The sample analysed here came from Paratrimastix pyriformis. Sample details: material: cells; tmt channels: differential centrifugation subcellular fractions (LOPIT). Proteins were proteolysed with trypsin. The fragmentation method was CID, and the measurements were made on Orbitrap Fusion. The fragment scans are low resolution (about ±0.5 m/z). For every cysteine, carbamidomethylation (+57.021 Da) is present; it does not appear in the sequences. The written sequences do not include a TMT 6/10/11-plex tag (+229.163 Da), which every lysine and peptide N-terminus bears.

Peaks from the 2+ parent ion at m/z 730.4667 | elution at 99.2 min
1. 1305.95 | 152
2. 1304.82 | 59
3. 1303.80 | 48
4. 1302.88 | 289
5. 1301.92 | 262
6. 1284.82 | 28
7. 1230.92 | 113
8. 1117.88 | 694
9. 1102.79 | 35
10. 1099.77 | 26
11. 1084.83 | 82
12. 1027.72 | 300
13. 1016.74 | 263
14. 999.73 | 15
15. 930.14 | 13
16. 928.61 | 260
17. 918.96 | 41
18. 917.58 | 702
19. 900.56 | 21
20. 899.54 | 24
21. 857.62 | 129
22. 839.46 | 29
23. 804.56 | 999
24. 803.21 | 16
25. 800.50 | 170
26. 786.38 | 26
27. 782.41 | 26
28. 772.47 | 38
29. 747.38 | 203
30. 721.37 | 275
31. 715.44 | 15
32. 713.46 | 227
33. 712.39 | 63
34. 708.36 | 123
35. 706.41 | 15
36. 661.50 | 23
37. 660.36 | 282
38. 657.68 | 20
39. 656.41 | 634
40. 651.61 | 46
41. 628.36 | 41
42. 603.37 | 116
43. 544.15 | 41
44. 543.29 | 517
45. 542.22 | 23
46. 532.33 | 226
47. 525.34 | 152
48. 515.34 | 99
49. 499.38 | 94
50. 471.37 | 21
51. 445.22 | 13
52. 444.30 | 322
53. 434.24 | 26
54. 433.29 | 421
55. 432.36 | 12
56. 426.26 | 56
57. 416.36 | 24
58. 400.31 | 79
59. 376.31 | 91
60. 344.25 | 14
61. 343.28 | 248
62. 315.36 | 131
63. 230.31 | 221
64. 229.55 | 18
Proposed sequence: ITVLGSGAVGK
ID confidence: very high, 99%
Modifications: only the fixed ones; Elemental formula: C60[13C]8H120N14[15N]2O18; Calculated mass: 1458.9176 Da; Mass error: +0.9 ppm; Explained intensity: 80%; Bond coverage: 10 of 10; Organism: Paratrimastix pyriformis; Neutral mass: 1458.919 Da
Interpreted peaks: y(7) 804.56, y(8) 917.58, y(10) 1117.88, b(4) 656.41, b(3) 543.29, y(2) 433.29, b(2) 444.30, b(9) 1027.72, y(5) 660.36, precursor-H2O^2 721.37, y(9) 1016.74, b(8) 928.61, b(1) 343.28, b(5) 713.46, y(3) 532.33, y(6) 747.38, b(6) 800.50, b(3)-H2O 525.34, a(1) 315.36, b(7) 857.62, y(4) 603.37, a(3) or y(3)-NH3 515.34, y(1) 376.31, b(2)-H2O 426.26, a(4) 628.36, b(3)+i 544.15, a(6) 772.47, b(7)-H2O 839.46, y(10)-H2O 1099.77, y(2)+i 434.24, b(6)-H2O 782.41, y(7)-H2O 786.38, y(8)-H2O 899.54, y(5)+i 661.50, b(2)+i 445.22